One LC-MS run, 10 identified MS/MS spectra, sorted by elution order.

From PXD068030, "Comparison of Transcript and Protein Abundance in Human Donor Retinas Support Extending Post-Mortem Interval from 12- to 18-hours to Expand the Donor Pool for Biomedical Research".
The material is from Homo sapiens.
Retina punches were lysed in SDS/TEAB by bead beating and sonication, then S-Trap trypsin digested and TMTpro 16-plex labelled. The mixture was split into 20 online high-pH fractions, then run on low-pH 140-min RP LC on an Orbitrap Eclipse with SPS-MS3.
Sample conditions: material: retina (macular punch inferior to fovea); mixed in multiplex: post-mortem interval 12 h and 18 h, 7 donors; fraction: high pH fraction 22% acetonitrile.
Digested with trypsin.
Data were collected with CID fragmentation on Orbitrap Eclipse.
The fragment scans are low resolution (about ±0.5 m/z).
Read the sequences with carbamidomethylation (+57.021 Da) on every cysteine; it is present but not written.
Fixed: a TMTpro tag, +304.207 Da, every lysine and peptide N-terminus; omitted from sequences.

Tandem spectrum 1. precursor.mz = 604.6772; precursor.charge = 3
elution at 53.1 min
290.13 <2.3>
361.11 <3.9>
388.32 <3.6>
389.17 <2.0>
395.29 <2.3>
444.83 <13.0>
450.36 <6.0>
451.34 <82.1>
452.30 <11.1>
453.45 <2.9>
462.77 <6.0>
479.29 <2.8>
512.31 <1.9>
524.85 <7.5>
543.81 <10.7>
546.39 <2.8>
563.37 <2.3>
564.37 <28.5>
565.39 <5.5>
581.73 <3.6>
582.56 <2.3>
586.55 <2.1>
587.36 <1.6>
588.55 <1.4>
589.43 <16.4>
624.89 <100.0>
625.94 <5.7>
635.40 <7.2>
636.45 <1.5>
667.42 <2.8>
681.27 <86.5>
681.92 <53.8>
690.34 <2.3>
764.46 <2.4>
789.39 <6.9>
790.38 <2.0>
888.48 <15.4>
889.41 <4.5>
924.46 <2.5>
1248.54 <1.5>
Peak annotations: 395.29 b5++, 444.83 b6++, 451.34 y1+, 452.30 y1+ isotope, 462.77 y5++, 524.85 b7++, 546.39 y2-H2O+, 564.37 y2+, 565.39 y2+ isotope, 589.43 b8++, 624.89 b9++, 635.40 y3+, 636.45 y3+ isotope, 681.27 b10++, 764.46 y4+, 789.39 b5+, 790.38 b5+ isotope, 888.48 b6+, 889.41 b6+ isotope, 924.46 y5+, 1248.54 b9+
Peptide candidates:
1) QAGEVVCEAIK	0.99
PTMs: only the fixed ones | Formula: C66[13C]14H136N16[15N]4O24S | Calculated monoisotopic mass: 1811.0108 Da | Backbone bonds with an ion: 6 of 10 | Protein: Inositol monophosphatase 1 (IMPA1, P29218) | Location: 18-28 | Observed mass: 1811.010 Da

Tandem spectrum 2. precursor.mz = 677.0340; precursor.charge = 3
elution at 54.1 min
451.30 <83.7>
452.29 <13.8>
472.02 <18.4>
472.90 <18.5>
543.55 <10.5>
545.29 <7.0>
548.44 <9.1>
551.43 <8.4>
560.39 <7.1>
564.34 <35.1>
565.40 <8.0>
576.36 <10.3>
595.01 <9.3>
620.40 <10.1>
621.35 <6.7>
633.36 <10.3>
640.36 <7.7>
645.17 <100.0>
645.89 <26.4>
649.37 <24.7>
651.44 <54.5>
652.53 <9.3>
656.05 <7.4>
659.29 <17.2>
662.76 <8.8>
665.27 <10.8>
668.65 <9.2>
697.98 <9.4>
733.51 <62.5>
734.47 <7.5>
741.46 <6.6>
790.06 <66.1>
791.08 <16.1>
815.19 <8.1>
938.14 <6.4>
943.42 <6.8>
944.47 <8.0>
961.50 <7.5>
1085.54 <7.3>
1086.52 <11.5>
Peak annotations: 451.30 y1+, 452.29 y1+ isotope, 551.43 b8-H2O++, 560.39 b8++, 564.34 y2+, 565.40 y2+ isotope, 640.36 b9++, 697.98 b10++, 733.51 b11++, 790.06 b12++, 943.42 b6-H2O+, 961.50 b6+
Peptide candidates:
1) TGQELQSACDALK	0.90
PTMs: only the fixed ones | Formula: C73[13C]14H147N19[15N]4O29S | Calculated monoisotopic mass: 2028.0807 Da | Backbone bonds with an ion: 6 of 12 | Protein: Golgin subfamily B member 1 (GOLGB1, Q14789) | Location: 387-399 | Observed mass: 2028.080 Da

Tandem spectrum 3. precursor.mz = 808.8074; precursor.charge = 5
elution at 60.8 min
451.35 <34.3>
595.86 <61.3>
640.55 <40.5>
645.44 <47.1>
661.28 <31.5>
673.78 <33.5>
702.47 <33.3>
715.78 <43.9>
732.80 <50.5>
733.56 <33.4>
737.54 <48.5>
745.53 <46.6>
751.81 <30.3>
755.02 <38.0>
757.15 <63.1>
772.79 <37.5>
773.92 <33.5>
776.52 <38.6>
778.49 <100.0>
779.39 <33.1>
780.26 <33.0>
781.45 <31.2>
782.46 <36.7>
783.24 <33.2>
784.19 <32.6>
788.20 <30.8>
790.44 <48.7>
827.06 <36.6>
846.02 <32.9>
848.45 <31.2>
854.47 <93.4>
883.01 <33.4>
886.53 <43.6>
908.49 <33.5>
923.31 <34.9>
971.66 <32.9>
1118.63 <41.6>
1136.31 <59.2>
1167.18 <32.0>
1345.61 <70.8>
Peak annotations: 640.55 b6++, 737.54 b1+, 745.53 y6+, 854.47 b10++, 886.53 y14++, 908.49 y7+, 1118.63 y18++, 1167.18 y19++
Peptide candidates:
1) KVGEEQGQENPPDHDPIHDQSWYLDQTLR	0.90
PTMs: only the fixed ones | Formula: C164[13C]14H269N45[15N]4O58 | Calculated monoisotopic mass: 4038.9957 Da | Backbone bonds with an ion: 7 of 28 | Protein: Lysine-specific demethylase 3B (KDM3B, Q7LBC6) | Location: 1631-1659 | Observed mass: 4039.001 Da

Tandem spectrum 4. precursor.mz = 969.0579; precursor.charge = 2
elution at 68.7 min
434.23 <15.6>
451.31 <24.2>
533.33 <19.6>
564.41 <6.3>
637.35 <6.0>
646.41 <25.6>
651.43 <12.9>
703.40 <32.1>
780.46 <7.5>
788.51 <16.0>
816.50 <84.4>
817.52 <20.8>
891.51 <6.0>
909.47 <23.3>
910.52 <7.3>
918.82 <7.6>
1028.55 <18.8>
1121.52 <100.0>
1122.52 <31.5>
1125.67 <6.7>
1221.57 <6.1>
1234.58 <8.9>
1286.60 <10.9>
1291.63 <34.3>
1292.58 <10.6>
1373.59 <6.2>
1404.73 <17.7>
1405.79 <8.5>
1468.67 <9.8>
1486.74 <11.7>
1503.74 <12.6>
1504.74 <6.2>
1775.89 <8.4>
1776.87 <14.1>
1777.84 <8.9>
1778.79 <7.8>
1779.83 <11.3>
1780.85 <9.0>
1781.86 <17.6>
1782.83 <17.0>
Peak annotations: 434.23 b1+, 451.31 y1+, 533.33 b2+, 564.41 y2+, 637.35 y9-H2O++, 646.41 b3+, 651.43 y3+, 703.40 b4+, 780.46 y4+, 788.51 a5+, 816.50 b5+, 817.52 b5+ isotope, 891.51 y5-H2O+, 909.47 y5+, 910.52 y5+ isotope, 1028.55 b7+, 1121.52 y7+, 1122.52 y7+ isotope, 1234.58 y8+, 1286.60 b9+, 1291.63 y9+, 1292.58 y9+ isotope, 1373.59 b10+, 1404.73 y10+, 1405.79 y10+ isotope, 1468.67 b11-H2O+, 1486.74 b11+, 1503.74 y11+, 1504.74 y11+ isotope
Peptide candidates:
1) EVLGLPDEESIK	0.99
PTMs: only the fixed ones | Formula: C74[13C]14H147N15[15N]4O28 | Calculated monoisotopic mass: 1936.1014 Da | Backbone bonds with an ion: 10 of 11 | Protein: ABC-type organic anion transporter ABCA8 (ABCA8, O94911) | Location: 103-114 | Observed mass: 1936.101 Da

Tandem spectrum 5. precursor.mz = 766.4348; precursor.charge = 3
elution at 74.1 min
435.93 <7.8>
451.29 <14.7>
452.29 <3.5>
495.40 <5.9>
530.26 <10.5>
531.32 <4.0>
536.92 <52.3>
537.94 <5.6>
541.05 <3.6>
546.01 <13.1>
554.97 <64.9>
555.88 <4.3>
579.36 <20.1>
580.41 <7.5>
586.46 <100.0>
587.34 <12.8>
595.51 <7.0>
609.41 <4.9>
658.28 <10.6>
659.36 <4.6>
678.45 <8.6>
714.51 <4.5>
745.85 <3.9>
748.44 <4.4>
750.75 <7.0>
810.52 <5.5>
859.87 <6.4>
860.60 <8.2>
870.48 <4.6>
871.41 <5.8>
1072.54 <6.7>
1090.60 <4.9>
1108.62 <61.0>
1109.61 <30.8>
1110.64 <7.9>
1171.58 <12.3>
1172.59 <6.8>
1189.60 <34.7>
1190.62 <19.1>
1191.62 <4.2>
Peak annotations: 451.29 y1+, 452.29 y1+ isotope, 536.92 b7-H2O++, 546.01 b7++ or y7-H2O++, 554.97 y7++, 579.36 y2+, 580.41 y2+ isotope, 586.46 b8-H2O++, 678.45 y3+, 810.52 b12++, 859.87 b13++, 1072.54 b7-H2O+, 1090.60 b7+, 1108.62 y7+, 1109.61 y7+ isotope, 1171.58 b8-H2O+, 1172.59 b8-H2O+ isotope, 1189.60 b8+, 1190.62 b8+ isotope
Peptide candidates:
1) VEVEEVTVPEGFVQK	0.90
PTMs: only the fixed ones | Formula: C92[13C]14H171N19[15N]4O32 | Calculated monoisotopic mass: 2296.2812 Da | Backbone bonds with an ion: 5 of 14 | Protein: L-fucose kinase (FCSK, Q8N0W3) | Location: 908-922 | Observed mass: 2296.283 Da

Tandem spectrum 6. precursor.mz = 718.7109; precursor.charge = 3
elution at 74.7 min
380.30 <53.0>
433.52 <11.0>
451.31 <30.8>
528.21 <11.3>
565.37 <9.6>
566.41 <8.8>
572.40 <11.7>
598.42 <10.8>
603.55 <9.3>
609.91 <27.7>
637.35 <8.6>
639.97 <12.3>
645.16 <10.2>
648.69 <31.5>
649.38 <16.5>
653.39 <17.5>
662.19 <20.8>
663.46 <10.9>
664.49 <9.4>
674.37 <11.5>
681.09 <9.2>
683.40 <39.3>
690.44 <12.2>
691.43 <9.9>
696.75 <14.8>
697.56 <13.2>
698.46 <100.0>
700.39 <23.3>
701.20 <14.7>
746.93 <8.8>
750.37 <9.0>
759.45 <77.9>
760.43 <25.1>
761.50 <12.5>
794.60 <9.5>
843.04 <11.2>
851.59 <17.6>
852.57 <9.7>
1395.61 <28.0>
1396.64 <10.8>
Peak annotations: 380.30 y7++, 451.31 y4-NH3+, 565.37 y5+, 639.97 b8-H2O++, 648.69 b8++, 662.19 y6+, 698.46 b9++, 746.93 b10++, 759.45 y7+, 760.43 y7+ isotope, 1395.61 b9+, 1396.64 b9+ isotope
Peptide candidates:
1) DLYPDSDWVPPPPPVR	0.90
PTMs: only the fixed ones | Formula: C95[13C]7H149N21[15N]2O28 | Calculated monoisotopic mass: 2153.1118 Da | Backbone bonds with an ion: 4 of 15 | Protein: RNA-binding protein 15 (RBM15, Q96T37) | Location: 579-594 | Observed mass: 2153.111 Da

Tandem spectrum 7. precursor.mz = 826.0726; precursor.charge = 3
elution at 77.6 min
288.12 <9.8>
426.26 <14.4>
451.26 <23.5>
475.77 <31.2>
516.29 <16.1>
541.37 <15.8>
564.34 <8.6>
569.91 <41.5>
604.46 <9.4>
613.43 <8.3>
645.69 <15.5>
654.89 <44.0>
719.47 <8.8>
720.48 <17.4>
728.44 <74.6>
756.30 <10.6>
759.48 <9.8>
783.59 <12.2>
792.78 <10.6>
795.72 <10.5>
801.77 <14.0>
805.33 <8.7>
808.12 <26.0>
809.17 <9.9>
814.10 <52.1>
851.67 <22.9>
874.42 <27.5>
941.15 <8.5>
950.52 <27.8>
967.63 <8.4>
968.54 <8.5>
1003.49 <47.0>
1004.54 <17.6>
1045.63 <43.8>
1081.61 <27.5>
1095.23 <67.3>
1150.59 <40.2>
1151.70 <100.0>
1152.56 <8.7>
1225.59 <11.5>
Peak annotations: 288.12 y2+, 426.26 b5++, 475.77 b6++, 516.29 y4+, 541.37 b7++, 564.34 a3+, 569.91 b8++, 604.46 b9-H2O++, 613.43 b9++, 654.89 b10-H2O++, 720.48 b4+, 728.44 b11-H2O++, 759.48 y6+, 801.77 b12++, 874.42 y7+, 950.52 b6+, 1003.49 y8+, 1004.54 y8+ isotope, 1045.63 b16++, 1081.61 b7+, 1095.23 b17++, 1150.59 y9+, 1151.70 b18++, 1225.59 b9+
Peptide candidates:
1) SVTQMVMGSTFEDDQEVIR	0.99
PTMs: only the fixed ones | Formula: C98[13C]7H171N25[15N]2O37S2 | Calculated monoisotopic mass: 2475.1946 Da | Backbone bonds with an ion: 14 of 18 | Protein: Cytochrome P450 20A1 (CYP20A1, Q6UW02) | Location: 175-193 | Observed mass: 2475.196 Da

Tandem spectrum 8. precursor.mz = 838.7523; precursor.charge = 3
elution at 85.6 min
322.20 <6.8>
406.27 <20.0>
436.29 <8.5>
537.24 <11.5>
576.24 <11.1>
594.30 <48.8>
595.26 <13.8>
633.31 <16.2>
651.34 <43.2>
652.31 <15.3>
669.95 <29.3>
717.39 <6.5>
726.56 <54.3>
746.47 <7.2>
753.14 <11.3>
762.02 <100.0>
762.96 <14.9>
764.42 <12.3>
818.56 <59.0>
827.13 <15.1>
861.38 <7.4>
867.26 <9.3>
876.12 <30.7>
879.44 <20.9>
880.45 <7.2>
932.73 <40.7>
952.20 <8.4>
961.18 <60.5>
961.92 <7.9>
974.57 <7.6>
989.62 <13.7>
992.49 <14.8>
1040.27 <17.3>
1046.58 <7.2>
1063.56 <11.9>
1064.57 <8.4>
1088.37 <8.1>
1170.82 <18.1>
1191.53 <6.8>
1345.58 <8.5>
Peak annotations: 322.20 y2+, 406.27 b1+, 436.29 y3+, 537.24 y4+, 576.24 y5-H2O+, 594.30 y5+, 595.26 y5+ isotope, 633.31 y6-H2O+, 651.34 y6+, 652.31 y6+ isotope, 669.95 b10++, 717.39 b11-H2O++, 726.56 b11++, 746.47 y7-H2O+, 753.14 b12-H2O++, 762.02 b12++, 764.42 y7+, 818.56 b13++, 876.12 b14++, 879.44 y8+, 880.45 y8+ isotope, 932.73 b15++, 952.20 b16-H2O++, 961.18 b16++, 974.57 y9-H2O+, 989.62 b17++, 992.49 y9+, 1040.27 b18++, 1063.56 y10+, 1064.57 y10+ isotope, 1170.82 b20++, 1191.53 b9+
Peptide candidates:
1) TPDGTENGDFLALDLGGTNFR	0.99
PTMs: only the fixed ones | Formula: C103[13C]7H169N27[15N]2O38 | Calculated monoisotopic mass: 2513.2359 Da | Backbone bonds with an ion: 13 of 20 | Protein: Hexokinase-1 (HK1, P19367) | Location: 519-539 | Observed mass: 2513.235 Da

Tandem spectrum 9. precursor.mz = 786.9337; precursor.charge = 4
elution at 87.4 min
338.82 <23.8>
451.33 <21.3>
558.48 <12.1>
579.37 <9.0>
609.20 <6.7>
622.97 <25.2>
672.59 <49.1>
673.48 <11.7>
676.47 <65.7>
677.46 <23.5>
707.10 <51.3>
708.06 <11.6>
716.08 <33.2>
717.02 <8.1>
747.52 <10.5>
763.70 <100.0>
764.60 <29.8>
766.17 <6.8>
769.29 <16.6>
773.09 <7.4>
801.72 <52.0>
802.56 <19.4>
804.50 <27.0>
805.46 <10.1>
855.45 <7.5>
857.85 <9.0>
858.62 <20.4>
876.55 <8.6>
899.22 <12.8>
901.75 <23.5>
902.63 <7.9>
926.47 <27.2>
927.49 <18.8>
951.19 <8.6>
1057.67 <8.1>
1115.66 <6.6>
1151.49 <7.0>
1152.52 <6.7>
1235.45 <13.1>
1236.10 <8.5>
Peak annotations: 338.82 y4++, 451.33 y1+, 558.48 b8++, 579.37 y3+, 622.97 b9++, 672.59 b10++, 676.47 y4+, 677.46 y4+ isotope, 716.08 b11++, 747.52 y5+, 763.70 b12-H2O++, 801.72 y13++, 804.50 b5+, 805.46 b5+ isotope, 855.45 b14-H2O++, 857.85 y14++, 876.55 y6+, 901.75 y15++, 951.19 y16++, 1115.66 b8+, 1235.45 b21++
Peptide candidates:
1) VEVTAPDVEVSLPSVEVDVEAPGAK	0.90
PTMs: only the fixed ones | Formula: C127[13C]14H232N28[15N]4O47 | Calculated monoisotopic mass: 3143.7099 Da | Backbone bonds with an ion: 11 of 24 | Protein: Protein AHNAK2 (AHNAK2, Q8IVF2) | Observed mass: 3143.706 Da

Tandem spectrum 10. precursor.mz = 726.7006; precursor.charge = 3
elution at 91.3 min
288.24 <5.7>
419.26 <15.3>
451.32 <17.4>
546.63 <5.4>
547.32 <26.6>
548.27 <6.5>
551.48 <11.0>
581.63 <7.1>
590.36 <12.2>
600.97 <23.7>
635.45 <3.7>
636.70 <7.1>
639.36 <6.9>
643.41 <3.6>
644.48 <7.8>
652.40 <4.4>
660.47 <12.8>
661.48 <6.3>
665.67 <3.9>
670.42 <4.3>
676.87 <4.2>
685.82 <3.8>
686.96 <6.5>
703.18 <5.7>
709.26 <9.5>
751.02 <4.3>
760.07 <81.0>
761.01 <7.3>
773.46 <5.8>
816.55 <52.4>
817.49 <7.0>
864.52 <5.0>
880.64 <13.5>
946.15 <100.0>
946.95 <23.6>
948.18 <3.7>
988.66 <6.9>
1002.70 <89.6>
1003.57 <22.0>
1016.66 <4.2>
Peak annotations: 288.24 y2+, 419.26 y3+, 451.32 y7++, 547.32 y4+, 548.27 y4+ isotope, 590.36 b3+, 639.36 b9++, 643.41 y5-NH3+, 660.47 y5+, 661.48 y5+ isotope, 751.02 b11-H2O++, 760.07 b11++, 773.46 y6+, 816.55 b12++, 880.64 b13++, 946.15 b14++, 1002.70 b15++, 1016.66 y8+
Peptide candidates:
1) GDLPDCEADQLLQMIR	0.90
PTMs: only the fixed ones | Formula: C85[13C]7H153N23[15N]2O31S2 | Calculated monoisotopic mass: 2177.0781 Da | Backbone bonds with an ion: 9 of 15 | Protein: Ataxin-3 (ATXN3, P54252) | Location: 167-182 | Observed mass: 2177.080 Da